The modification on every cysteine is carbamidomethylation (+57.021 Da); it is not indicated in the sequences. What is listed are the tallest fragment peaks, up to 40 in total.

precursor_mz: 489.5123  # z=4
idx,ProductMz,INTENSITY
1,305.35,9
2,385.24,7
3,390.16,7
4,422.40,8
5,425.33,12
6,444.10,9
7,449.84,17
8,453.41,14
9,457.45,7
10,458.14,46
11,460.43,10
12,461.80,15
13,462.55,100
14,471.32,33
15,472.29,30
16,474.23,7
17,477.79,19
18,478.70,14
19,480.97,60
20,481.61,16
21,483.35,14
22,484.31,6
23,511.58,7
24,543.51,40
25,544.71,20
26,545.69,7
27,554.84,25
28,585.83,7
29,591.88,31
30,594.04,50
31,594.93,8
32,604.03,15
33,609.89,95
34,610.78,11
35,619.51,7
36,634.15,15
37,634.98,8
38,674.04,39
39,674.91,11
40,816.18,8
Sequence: KPVVGQCTIEHLDRFR
Estimated probability: 99%
Chemical formula: C85H139N27O24S; Calculated mass: 1954.0207 Da; Intensity explained: 34%; Bonds covered: 7 of 15; Protein match: Myoferlin (MYOF, A0A9L0RZW6); Organism: Equus caballus; Residues the ladder does not order: P2-V3, G5-Q6, I9-E10, H11-R16
Peak annotations:
609.89,y15+++
594.04,y9++
543.51,y8++
674.04,y10++
449.84,y10+++
483.35,b9-H2O++
305.35,b6++
816.18,y13++
422.40,y6++
385.24,b7++
511.58,y12+++

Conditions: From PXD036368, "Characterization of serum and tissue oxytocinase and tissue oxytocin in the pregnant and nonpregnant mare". The sample is from Equus caballus. The protease here was trypsin. MS instrument: Orbitrap Fusion. Fragments were measured at unit resolution, so match them within 0.5 m/z.